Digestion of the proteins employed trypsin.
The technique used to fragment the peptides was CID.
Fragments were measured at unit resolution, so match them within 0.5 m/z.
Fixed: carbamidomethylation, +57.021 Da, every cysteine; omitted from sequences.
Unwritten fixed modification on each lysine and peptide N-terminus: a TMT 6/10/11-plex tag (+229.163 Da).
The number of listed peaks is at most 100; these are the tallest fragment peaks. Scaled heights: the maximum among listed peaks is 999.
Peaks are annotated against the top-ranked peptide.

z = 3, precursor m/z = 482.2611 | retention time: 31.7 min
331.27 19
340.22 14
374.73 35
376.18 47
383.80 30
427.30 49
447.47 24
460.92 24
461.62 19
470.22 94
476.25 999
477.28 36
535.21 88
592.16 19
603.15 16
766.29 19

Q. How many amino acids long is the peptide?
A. The peptide is 9 residues long.

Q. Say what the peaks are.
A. y(1) = 376.18; b(4) = 603.15; b(5) = 766.29; b(5)++ = 383.80; b(8)++ = 535.21; b(5)-H2O++ = 374.73; prec-H2O+++ = 476.25

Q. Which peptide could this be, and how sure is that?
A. SQGTYSDTK
Estimated confidence: 99%